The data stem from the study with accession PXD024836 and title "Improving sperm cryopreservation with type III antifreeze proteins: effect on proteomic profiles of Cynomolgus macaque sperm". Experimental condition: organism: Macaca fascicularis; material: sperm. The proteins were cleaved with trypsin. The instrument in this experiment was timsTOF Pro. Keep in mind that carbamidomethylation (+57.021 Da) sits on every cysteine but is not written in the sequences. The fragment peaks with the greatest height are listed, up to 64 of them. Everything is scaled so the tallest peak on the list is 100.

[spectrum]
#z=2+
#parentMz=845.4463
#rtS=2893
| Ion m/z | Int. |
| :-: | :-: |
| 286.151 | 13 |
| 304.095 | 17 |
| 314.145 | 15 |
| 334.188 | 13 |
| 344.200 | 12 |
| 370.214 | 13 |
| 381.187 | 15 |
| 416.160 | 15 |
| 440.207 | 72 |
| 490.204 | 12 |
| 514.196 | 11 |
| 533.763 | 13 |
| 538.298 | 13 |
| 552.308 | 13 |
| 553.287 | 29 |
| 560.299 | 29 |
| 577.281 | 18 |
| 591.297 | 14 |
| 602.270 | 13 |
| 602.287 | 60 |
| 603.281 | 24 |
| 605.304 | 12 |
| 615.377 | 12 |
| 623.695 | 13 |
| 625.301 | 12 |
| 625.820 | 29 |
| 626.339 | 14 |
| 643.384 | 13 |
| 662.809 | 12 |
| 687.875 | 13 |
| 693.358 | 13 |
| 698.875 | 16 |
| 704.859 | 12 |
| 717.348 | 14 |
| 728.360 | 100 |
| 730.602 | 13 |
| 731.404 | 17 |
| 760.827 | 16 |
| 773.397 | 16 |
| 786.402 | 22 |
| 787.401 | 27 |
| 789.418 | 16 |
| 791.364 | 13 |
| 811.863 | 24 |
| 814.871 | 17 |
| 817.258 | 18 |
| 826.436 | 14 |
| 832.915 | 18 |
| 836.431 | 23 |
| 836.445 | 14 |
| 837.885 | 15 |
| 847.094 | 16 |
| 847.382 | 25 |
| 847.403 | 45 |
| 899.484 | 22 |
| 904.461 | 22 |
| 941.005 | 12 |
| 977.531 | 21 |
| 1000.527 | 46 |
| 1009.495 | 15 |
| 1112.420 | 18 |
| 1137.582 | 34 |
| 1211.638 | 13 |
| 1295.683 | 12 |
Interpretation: (-17.03)-QSGAIIHTIALGPSADR (confidence 0.90)
Modified residues: cyclisation to pyroglutamate on the N-terminus
Chemical formula: C73H120N22O24
Calculated monoisotopic mass: 1688.8846 Da
Error: -3.9 ppm
Bond coverage: 6 of 16
Fragment matches:
b5 440.207
y6 602.287
y10 1000.527
y11 1137.582
b6 553.287
y11-H2O 2+ 560.299
y9 899.484
b9 904.461
y8 786.402
b8-H2O 773.397
prec-H2O 2+ 836.445